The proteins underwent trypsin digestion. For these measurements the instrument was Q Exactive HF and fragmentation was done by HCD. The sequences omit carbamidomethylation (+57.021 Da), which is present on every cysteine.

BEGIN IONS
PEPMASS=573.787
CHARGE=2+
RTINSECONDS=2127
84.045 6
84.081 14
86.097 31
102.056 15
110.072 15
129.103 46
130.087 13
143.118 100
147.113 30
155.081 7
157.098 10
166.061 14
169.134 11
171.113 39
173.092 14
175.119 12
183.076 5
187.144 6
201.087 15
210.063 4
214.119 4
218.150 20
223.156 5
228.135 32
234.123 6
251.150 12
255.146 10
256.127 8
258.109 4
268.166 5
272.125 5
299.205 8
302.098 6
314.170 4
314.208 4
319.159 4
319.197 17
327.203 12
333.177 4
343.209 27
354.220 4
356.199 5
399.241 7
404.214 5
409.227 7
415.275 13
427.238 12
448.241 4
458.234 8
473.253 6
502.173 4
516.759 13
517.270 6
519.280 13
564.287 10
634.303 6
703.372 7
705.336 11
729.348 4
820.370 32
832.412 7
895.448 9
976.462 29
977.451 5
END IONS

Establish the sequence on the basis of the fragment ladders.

Precursor m/z = 573.787, charge = 2+, neutral mass = 1145.559 Da.

The y ladder begins at 19.018 (water plus a proton) and is read from the C-terminus:
y1 147.113: +128.095 = K
y2 218.150: +71.037 = A
y3 319.197: +101.047 = T
y4 448.241: +129.044 = E
y5 519.280: +71.039 = A
y6 634.303: +115.023 = D
y7 705.336: +71.033 = A
y8 820.370: +115.034 = D
y? 976.462: +156.092 = perhaps R, or G + V (order unknown)
Whole peptide (MH+) minus the last y ion: 170.10 = perhaps A + V, or G + L/I (order unknown)

The b series is read from the N-terminus and starts from a proton (1.007):
b2 171.113: +170.106 = perhaps A + V, or G + L/I (order unknown)
b3 228.135: +57.022 = G
b4 327.203: +99.068 = V

From these steps alone: [gap 170.106]GVDADAETAK.

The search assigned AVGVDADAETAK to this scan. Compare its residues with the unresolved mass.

Gap 170.106 -> AV (170.106)
Calculated mass 1145.556 Da; observed 1145.559 Da.

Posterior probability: 99%
Assigned peaks: 147.113 [y1]; 218.150 [y2]; 319.197 [y3]; 448.241 [y4]; 519.280 [y5]; 634.303 [y6]; 705.336 [y7]; 820.370 [y8]; 976.462 [y10]; 171.113 [b2]; 228.135 [b3]; 327.203 [b4]; 129.103 [y1-18]; 130.087 [y1-17]; 143.118 [a2]; 155.081 [internal TA-18]; 157.098 [internal VG]; 173.092 [internal TA]; 183.076 [internal AE-18]; 201.087 [internal AE]; 258.109 [internal ADA]; 272.125 [internal GVD]; 302.098 [internal DAD]; 84.045 [immonium E-18]; 84.081 [immonium K-17]; 102.056 [immonium E]